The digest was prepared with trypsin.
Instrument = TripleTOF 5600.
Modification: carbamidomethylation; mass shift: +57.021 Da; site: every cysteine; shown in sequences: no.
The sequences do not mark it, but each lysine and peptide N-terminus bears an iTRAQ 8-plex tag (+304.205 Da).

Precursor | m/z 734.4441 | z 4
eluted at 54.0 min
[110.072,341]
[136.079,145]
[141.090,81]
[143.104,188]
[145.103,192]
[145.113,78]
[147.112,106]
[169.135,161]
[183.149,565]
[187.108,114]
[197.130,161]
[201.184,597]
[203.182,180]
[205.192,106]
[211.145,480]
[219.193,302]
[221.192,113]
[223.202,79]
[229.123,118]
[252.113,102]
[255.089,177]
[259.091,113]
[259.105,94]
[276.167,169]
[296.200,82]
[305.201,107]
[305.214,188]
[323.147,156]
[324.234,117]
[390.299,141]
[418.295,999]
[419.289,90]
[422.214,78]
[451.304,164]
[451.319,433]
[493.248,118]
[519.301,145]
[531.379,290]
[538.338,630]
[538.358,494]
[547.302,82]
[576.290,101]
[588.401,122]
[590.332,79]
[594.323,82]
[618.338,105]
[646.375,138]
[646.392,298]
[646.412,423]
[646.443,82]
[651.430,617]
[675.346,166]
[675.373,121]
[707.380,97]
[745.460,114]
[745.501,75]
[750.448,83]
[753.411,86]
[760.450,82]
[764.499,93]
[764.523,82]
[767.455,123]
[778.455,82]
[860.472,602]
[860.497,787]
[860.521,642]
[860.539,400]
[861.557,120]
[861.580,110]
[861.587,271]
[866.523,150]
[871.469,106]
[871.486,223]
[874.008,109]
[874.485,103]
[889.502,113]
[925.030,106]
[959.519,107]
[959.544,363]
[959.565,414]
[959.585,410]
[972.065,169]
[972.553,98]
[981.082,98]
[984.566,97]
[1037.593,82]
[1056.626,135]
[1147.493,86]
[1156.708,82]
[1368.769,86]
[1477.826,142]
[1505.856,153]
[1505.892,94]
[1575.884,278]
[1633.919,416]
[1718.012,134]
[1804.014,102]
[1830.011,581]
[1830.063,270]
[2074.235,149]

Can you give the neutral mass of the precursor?
It comes to 2933.747 Da, via (m/z − 1.00728) × 4.

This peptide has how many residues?
Length: 23 residues.

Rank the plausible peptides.
LIDVDVPVVGGHAGITILPLLSK [99%]

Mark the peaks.
y1 at 451.32 | y2 at 538.36 | y3 at 651.43 | y4 at 764.52 | y5 at 861.58 | b1 at 418.30 | b2 at 531.38 | b3 at 646.41 | b5 at 860.50 | b6 at 959.57 | b7 at 1056.63 | b12 at 1505.86 | b14 at 1633.92 | b15(2+) at 874.01 | b17(2+) at 981.08 | b18 at 2074.24 | b16-18 at 1830.06 | b17-18(2+) at 972.07 | a1 at 390.30 | internal GGHA at 323.15 | internal PVVGGH at 547.30 | imm H at 110.07 | intact tag at 305.21